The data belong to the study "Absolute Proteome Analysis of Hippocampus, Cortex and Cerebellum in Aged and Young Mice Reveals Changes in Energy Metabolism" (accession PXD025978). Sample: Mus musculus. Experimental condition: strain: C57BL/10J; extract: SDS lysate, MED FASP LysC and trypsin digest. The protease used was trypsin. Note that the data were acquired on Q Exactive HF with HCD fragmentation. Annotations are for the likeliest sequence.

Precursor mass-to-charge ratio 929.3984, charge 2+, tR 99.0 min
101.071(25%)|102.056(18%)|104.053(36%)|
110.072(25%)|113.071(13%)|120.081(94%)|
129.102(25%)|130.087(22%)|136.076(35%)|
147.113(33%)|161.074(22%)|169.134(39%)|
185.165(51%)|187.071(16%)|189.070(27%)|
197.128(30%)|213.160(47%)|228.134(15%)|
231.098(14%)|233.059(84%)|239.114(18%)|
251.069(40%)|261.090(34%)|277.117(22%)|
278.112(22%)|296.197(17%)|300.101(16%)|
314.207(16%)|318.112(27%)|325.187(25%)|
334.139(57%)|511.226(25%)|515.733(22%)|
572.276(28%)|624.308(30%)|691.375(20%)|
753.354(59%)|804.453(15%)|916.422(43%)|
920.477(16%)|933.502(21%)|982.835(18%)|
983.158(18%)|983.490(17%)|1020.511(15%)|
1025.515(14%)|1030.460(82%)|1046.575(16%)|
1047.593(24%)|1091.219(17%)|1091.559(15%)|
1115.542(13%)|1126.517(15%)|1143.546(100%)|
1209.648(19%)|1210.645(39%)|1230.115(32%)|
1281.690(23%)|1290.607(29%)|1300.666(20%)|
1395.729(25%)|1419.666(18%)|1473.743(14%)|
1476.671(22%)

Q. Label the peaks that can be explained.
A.
immonium E	102.056
immonium M	104.053
immonium H	110.072
immonium F	120.081
immonium Y	136.076
internal GM-CO	161.074
internal EG	187.071
internal GM	189.070
internal NI	228.134
y2-H2O	233.059
b2	239.114
y2	251.069
internal ME	261.090
internal FE	277.117
internal YN	278.112
internal EGM-H2O	300.101
internal EGM	318.112
internal FEG	334.139
b5	511.226
b9++	515.733
b10++	572.276
b6	624.308
b7	753.354
b8	916.422
b9	1030.460
a10	1115.542
b10-NH3	1126.517
b10	1143.546
b11	1290.607
b12	1419.666
b13	1476.671

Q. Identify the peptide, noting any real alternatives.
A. THNSALEYNIFEGMEC
How sure: firm
Alternative assignments: none in contention

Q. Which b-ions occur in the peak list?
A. b2, b5, b6, b7, b8, b9, b10, b11, b12 and b13.

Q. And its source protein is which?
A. Dihydropyrimidinase-related protein 2 (Dpysl2, O08553), residues 424 to 439.

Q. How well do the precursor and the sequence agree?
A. +6.1 ppm, based on a calculated m/z of 929.3927.

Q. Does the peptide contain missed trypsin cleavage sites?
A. It has none.